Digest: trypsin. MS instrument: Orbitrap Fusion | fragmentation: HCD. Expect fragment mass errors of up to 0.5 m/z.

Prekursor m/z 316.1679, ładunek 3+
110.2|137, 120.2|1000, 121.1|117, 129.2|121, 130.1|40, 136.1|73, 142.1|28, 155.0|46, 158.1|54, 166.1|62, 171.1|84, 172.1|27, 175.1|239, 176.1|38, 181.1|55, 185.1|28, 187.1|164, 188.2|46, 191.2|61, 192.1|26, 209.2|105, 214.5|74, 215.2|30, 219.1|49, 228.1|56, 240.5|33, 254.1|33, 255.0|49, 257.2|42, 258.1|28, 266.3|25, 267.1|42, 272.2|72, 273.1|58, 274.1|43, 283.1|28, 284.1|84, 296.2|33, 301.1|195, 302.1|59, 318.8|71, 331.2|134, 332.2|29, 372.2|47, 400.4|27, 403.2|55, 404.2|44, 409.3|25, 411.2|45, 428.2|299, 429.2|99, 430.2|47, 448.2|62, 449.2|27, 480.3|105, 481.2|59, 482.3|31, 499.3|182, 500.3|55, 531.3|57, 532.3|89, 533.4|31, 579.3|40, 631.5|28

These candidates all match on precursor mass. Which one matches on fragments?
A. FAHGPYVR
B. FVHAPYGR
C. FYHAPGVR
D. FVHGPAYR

C, which is FYHAPGVR. A count of matched b and y ions gives 5 for A, 4 for B, 10 for C and 5 for D.

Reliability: firm
Labelled peaks:
120.2,imm(F)
428.2,y4
175.1,y1
499.3,y5
331.2,y3
429.2,y4 M+1
136.1,imm(Y)
448.2,b3
500.3,y5 M+1
283.1,a2